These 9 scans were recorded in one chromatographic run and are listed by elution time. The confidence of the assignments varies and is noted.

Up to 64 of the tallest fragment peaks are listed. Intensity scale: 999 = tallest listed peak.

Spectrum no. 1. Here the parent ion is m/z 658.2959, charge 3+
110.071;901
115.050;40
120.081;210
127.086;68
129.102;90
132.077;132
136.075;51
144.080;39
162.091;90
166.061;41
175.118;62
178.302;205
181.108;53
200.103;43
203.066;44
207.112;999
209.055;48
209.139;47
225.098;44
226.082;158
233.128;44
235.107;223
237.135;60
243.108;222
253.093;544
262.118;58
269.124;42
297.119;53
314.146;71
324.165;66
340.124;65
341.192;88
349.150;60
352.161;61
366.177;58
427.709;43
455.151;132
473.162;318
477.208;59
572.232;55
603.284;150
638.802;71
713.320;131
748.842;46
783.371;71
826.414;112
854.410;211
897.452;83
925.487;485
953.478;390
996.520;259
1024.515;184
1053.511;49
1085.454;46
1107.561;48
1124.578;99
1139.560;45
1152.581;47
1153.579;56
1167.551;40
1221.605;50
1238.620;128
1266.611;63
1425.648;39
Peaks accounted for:
473.162: y4
572.232: y5 +V
1085.454: y12
713.320: y15++ +PSR
748.842: y16++ +A
235.107: b2 +SF
349.150: b3 +N
477.208: b4 +Q
203.066: y2-H2O
455.151: y4-H2O
207.112: a2
243.108: internal GGGA
314.146: internal NQA
340.124: internal HDS
341.192: internal PSR
352.161: internal VHD
110.071: imm H
120.081: imm F
Call: SFNQAPSRPSSGGGAVHDSD - 90%

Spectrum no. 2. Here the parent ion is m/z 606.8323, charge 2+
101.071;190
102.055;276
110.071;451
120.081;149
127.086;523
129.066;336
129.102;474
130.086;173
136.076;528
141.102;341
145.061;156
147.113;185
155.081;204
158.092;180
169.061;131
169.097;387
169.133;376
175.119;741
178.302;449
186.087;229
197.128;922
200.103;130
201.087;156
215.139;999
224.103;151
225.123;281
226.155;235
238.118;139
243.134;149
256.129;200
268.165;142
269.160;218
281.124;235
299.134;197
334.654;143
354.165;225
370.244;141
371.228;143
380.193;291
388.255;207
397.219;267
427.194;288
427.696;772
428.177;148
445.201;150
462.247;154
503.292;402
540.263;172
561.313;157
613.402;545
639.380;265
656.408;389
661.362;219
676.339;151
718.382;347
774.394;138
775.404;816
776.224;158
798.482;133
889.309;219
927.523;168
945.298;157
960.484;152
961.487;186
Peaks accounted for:
147.113: y1 +K
388.255: y3 +QI
656.408: y5 +PK[+43.0058]
243.134: b2 +EI
129.102: y1-H2O
130.086: y1-NH3
370.244: y3-H2O
371.228: y3-NH3
639.380: y5-NH3
225.123: b2-H2O
354.165: b3-H2O
102.055: a1
215.139: a2
101.071: imm Q
Call: EIEANPK[+43.0058]QIK - 40% / another sequence or form - 60%

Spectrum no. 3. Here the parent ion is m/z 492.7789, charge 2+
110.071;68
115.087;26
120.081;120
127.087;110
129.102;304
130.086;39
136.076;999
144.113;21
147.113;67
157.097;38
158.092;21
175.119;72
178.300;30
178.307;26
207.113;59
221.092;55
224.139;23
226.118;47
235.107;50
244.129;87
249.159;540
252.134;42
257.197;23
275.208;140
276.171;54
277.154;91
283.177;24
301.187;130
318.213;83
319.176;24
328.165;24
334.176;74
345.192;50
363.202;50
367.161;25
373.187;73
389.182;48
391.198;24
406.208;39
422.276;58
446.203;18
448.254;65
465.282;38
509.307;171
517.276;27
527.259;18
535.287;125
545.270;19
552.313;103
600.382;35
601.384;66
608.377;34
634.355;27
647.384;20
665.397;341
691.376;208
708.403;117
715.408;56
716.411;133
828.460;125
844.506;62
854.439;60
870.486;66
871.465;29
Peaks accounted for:
147.113: y1 +K
275.208: y2 +K
422.276: y3 +F
509.307: y4 +S
608.377: y5 +V
665.397: y6 +G
828.460: y7 +Y
157.097: b1 +[+43.0058]-L
130.086: y1-NH3
257.197: y2-H2O
647.384: y6-H2O
545.270: b5-H2O
129.102: a1
207.113: internal SF-CO
221.092: internal YG
226.118: internal GVS-H2O
235.107: internal SF
244.129: internal GVS
276.171: internal FK
334.176: internal VSF
345.192: internal SFK-H2O
363.202: internal SFK
391.198: internal GVSF
120.081: imm F
136.076: imm Y
Call: [+43.0058]-LYGVSFKK - 65% / LYGVSFK[+43.0058]K - 15% / another sequence or form - 20%
The site of the modification is ambiguous.

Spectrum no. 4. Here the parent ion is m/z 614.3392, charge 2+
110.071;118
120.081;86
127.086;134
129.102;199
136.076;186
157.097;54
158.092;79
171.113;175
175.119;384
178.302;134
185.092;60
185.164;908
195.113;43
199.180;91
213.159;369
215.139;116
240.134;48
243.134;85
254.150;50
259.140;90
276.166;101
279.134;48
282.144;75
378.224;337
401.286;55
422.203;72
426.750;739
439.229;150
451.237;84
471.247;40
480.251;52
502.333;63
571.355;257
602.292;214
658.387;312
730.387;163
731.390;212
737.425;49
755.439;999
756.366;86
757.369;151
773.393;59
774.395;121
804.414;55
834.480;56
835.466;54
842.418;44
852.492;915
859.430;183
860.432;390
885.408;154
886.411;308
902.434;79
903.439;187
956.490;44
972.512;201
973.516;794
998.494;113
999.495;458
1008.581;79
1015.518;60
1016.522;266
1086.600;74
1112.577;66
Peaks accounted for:
175.119: y1 +R
276.166: y2 +T
439.229: y3 +Y
602.292: y4 +Y
773.393: y5 +K[+43.0058]
902.434: y6 +E
1015.518: y7 +I
213.159: b2 +VI
158.092: y1-NH3
259.140: y2-NH3
422.203: y3-NH3
756.366: y5-NH3
885.408: y6-NH3
998.494: y7-NH3
185.164: a2
136.076: imm Y
Call: VIIEK[+43.0058]YYTR - 90%

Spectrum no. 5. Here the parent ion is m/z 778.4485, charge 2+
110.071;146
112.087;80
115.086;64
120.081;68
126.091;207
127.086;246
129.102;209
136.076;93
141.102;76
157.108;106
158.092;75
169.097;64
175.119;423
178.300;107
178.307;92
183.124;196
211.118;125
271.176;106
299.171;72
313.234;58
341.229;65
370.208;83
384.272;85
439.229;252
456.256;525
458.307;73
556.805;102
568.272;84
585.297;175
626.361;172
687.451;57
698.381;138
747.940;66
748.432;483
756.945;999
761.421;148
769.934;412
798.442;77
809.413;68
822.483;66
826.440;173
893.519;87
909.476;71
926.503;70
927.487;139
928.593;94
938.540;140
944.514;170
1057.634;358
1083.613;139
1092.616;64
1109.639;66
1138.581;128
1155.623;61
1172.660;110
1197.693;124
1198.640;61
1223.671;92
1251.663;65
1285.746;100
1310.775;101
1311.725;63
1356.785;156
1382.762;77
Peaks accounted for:
175.119: y1 +R
458.307: y4 +GLI
341.229: b3 +RAL
456.256: b4 +D
585.297: b5 +E
698.381: b6 +L
826.440: b7 +Q
927.487: b8 +T
157.108: y1-H2O
158.092: y1-NH3
271.176: y2-NH3
1083.613: y9-NH3
1198.640: y10-NH3
1311.725: y11-NH3
1382.762: y12-NH3
211.118: b2-NH3
439.229: b4-NH3
568.272: b5-NH3
809.413: b7-NH3
909.476: b8-H2O
1138.581: b10-NH3
1251.663: b11-NH3
313.234: a3
798.442: a7
769.934: p-NH3++
112.087: imm R-NH3
Call: RALDELQTK[+43.0058]GLIR - 90%

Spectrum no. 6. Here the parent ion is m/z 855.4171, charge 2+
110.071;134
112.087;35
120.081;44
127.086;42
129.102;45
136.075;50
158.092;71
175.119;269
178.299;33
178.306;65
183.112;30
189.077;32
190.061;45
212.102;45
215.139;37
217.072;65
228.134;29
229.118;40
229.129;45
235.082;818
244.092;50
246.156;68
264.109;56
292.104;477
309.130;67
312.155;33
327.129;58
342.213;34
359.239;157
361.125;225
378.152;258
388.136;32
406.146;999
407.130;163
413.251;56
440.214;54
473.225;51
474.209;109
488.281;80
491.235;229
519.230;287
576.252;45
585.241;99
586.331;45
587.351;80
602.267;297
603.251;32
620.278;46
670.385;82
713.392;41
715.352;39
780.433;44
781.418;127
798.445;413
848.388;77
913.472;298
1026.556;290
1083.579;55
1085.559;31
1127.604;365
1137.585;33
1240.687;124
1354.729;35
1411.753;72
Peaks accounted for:
175.119: y1 +R
246.156: y2 +A
359.239: y3 +I
488.281: y4 +E
587.351: y5 +V
235.082: b2 +HN[-17.0265]
292.104: b3 +G
406.146: b4 +N
519.230: b5 +L
620.278: b6 +T
848.388: b8 +LD
158.092: y1-NH3
229.129: y2-NH3
342.213: y3-NH3
670.385: y6-CH4SO
798.445: y7-CH4SO
913.472: y8-CH4SO
1026.556: y9-CH4SO
1127.604: y10-CH4SO
1240.687: y11-CH4SO
1354.729: y12-CH4SO
1411.753: y13-CH4SO
217.072: b2-H2O
388.136: b4-H2O
602.267: b6-H2O
603.251: b6-NH3
715.352: b7-H2O
264.109: a3
378.152: a4
491.235: a5
215.139: internal LT
228.134: internal NL
229.118: internal LD
244.092: internal DQ
110.071: imm H
112.087: imm R-NH3
Call: HN[-17.0265]GNLTLDQM[+15.9949]VEIAR - 70% / another sequence or form - 30%

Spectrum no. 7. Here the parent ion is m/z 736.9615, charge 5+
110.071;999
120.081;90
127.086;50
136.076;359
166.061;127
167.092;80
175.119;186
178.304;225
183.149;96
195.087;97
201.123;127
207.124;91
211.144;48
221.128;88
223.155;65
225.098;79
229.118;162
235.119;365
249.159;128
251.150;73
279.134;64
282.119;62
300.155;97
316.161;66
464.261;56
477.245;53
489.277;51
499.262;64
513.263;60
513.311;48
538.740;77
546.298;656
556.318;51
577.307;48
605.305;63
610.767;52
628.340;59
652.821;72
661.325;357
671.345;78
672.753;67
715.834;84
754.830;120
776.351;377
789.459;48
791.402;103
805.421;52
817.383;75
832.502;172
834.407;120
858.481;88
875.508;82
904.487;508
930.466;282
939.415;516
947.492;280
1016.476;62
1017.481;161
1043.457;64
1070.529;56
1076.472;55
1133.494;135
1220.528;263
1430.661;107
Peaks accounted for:
175.119: y1 +R
489.277: y5
546.298: y6 +G
661.325: y7 +D
776.351: y8 +D
939.415: y9 +Y
1076.472: y10 +H
538.740: y10++
1133.494: y11 +G
1220.528: y12 +S
610.767: y12++
1430.661: y14 +PL
715.834: y14++
947.492: b7
316.161: y3-NH3
930.466: b7-NH3
249.159: a2
167.092: internal GH-CO
183.149: internal PL-CO
195.087: internal GH
201.123: internal LS
207.124: internal PH-CO
211.144: internal PL
223.155: internal HL-CO
225.098: internal SH
235.119: internal PH
251.150: internal HL
282.119: internal SGH
477.245: internal PHLE
556.318: internal DK[+43.0058]IR
605.305: internal PHLEQ
110.071: imm H
120.081: imm F
136.076: imm Y
Call: IYDK[+43.0058]IRDPHLEQLSHTFNPLSGHYDDGGVSAR - 30% / [+43.0058]-IYDKIRDPHLEQLSHTFNPLSGHYDDGGVSAR - 5% / another sequence or form - 65%
The site of the modification is ambiguous.

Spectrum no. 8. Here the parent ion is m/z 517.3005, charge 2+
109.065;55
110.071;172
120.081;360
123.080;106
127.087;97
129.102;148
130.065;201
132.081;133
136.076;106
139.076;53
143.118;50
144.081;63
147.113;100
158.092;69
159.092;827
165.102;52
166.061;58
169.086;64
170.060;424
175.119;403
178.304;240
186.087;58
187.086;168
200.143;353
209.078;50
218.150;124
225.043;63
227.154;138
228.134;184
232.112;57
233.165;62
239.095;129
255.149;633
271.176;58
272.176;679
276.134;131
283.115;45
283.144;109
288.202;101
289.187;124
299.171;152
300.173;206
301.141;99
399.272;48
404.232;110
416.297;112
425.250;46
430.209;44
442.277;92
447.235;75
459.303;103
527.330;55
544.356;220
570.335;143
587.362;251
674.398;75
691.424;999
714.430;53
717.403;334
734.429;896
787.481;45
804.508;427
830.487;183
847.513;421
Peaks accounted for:
175.119: y1 +R
288.202: y2 +L
459.303: y3 +K[+43.0058]
587.362: y4 +Q
734.429: y5 +F
847.513: y6 +L
300.173: b2 +WL
447.235: b3 +F
158.092: y1-NH3
271.176: y2-NH3
442.277: y3-NH3
570.335: y4-NH3
717.403: y5-NH3
830.487: y6-NH3
272.176: a2
276.134: internal FQ
120.081: imm F
159.092: imm W
Call: WLFQK[+43.0058]LR - 90%

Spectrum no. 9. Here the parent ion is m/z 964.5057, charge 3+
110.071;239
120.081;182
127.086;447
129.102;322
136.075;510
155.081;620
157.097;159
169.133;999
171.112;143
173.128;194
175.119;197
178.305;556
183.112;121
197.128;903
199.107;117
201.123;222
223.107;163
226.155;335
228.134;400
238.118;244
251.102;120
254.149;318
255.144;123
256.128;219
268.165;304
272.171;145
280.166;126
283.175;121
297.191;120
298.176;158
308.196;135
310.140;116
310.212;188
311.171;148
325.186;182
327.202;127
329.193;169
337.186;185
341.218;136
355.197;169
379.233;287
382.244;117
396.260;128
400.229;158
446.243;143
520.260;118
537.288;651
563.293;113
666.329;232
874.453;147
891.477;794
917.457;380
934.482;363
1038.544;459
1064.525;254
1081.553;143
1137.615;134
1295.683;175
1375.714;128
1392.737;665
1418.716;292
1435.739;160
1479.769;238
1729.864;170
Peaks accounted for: nothing assigned
Call: unidentified

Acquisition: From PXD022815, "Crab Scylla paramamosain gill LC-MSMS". Taxonomy: Scylla paramamosain. Gill proteins extracted with 8 M urea and sonication, cleaned up, separated by SDS-PAGE in five fractions, in-gel trypsin digestion, fractions pooled; C18 nanoLC with 194 min gradient on Orbitrap Fusion Lumos, DDA HCD; MaxQuant LFQ. enzyme=trypsin. Peptides were fragmented with HCD and the spectra were recorded on Orbitrap Fusion Lumos.